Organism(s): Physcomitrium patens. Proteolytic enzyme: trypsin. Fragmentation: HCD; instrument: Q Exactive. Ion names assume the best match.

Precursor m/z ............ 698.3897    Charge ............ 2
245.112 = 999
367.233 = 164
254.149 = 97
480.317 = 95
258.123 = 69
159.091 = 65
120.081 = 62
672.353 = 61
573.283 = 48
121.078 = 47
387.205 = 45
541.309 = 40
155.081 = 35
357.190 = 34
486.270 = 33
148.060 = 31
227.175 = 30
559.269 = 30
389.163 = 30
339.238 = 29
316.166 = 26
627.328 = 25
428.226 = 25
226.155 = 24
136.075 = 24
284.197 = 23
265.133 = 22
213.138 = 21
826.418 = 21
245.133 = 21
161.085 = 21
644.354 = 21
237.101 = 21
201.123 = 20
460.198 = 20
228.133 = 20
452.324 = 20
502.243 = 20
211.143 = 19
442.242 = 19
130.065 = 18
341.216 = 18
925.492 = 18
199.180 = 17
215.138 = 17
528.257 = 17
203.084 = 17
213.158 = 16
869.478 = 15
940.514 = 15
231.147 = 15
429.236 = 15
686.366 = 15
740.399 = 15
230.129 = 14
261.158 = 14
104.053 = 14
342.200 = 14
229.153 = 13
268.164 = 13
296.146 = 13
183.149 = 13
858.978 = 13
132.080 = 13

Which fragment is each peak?
148.06 -> y1 | 245.11 -> y2 | 258.12 -> b2 | 389.16 -> b3 | 502.24 -> b4 | 573.28 -> b5 | 672.35 -> b6 | 826.42 -> b8 | 925.49 -> b9 | 230.13 -> a2 | 644.35 -> a6 | 155.08 -> int(PG) | 183.15 -> int(IP-CO) | 199.18 -> int(LI-CO) | 203.08 -> int(AM) | 211.14 -> int(IP) | 213.16 -> int(VL) | 227.18 -> int(LI) | 245.13 -> int(ML) | 254.15 -> int(VPG) | 268.16 -> int(AVP) | 284.20 -> int(LAV) | 316.17 -> int(AML) | 367.23 -> int(PGVL) | 387.21 -> int(AMLA) | 480.32 -> int(PGVLI) | 104.05 -> Imm-M | 159.09 -> Imm-W

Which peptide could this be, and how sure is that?
1. WAMLAVPGVLIPE [near certain, 99%]

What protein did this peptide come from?
Chlorophyll a-b binding protein, chloroplastic (LOC112290678, A0A2K1JLZ3), residues 96 to 108 (not unique: other genes encoding it, 2).

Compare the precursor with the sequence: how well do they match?
Compared with the calculated m/z (698.3889), the error amounts to +1.2 ppm.

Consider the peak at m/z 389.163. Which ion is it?
m/z 389.163: b3, the first 3 residues (WAM), charge 1+.